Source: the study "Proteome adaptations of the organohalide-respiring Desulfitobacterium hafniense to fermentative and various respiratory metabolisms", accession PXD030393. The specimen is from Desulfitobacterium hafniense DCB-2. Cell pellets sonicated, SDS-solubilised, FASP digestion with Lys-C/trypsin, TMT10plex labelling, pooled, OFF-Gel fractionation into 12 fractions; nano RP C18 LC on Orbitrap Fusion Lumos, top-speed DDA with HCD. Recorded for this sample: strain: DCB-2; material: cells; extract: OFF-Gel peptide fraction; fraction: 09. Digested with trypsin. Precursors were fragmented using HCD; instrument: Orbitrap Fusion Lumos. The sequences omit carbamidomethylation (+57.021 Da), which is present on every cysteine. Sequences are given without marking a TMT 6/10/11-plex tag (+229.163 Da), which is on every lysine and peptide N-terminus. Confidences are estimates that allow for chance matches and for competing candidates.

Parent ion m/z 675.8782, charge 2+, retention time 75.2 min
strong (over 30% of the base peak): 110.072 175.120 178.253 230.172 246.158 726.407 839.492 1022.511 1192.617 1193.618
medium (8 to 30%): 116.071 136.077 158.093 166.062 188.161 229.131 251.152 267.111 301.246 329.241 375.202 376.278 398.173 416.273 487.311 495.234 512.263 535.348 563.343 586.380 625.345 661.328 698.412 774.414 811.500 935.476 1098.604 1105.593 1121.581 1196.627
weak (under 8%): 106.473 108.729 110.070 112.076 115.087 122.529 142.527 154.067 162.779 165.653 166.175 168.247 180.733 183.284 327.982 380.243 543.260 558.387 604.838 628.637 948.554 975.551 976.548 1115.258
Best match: VSFYIHEAR
Assignment confidence: very strong, 99%
Modified residues: only the fixed ones
Elemental formula: C60[13C]4H96N15[15N]O16
Calculated mass: 1349.7295 Da
Bond coverage: 8 of 8
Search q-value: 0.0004
Source protein: DNA polymerase III subunit alpha (Dhaf_2410, B8FTK4)
Location: 792-800
Species: Desulfitobacterium hafniense
Precursor neutral mass: 1349.742 Da
Order not fixed by the main ion series: none
Marked peaks: 110.072 [imm. H], 136.077 [imm. Y], 158.093 [y1-NH3], 175.120 [y1], 229.131 [y2-NH3], 230.172 [intact tag], 246.158 [y2], 251.152 [int. IH], 267.111 [int. HE], 301.246 [a1], 329.241 [b1], 375.202 [y3], 398.173 [int. SFY], 416.273 [b2], 495.234 [y4-NH3], 512.263 [y4], 535.348 [a3], 543.260 [int. YIHE], 563.343 [b3], 625.345 [y5], 698.412 [a4], 726.407 [b4], 811.500 [a5], 839.492 [b5], 935.476 [y7], 948.554 [a6], 976.548 [b6], 1022.511 [y8], 1105.593 [b7]